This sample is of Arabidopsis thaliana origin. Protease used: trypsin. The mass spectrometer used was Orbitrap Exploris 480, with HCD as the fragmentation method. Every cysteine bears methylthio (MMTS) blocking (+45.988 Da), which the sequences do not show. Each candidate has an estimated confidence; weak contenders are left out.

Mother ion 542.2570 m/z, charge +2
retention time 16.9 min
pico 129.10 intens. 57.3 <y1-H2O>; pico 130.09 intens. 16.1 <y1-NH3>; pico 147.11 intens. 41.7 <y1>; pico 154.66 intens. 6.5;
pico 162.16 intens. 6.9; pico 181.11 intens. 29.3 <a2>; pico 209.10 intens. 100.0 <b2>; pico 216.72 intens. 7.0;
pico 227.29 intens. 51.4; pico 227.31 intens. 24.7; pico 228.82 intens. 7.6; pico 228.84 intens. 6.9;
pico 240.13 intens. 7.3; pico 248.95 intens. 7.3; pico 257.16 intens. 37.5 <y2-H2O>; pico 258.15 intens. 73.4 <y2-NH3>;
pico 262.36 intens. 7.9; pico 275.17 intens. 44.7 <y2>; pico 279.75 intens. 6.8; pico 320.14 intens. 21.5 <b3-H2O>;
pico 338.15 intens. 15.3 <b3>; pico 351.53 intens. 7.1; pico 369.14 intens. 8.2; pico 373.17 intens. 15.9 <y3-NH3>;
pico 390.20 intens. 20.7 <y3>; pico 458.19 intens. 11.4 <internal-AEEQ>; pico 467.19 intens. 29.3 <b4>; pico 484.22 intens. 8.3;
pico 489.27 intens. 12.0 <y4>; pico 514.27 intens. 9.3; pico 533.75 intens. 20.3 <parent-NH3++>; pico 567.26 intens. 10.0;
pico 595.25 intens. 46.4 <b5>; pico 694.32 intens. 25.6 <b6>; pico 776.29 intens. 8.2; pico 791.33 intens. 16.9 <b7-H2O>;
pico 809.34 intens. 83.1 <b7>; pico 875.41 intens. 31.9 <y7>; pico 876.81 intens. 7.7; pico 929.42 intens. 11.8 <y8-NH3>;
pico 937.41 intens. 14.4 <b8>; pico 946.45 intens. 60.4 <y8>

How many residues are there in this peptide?
A total of 9 residues.

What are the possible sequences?
HAEEQVDQK (99%)

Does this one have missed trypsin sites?
Zero missed sites.

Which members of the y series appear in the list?
y1, y2, y3, y4, y7 and y8.

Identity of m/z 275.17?
The signal at m/z 275.17 corresponds to y2, namely the last 2 residues (QK), charge 1+.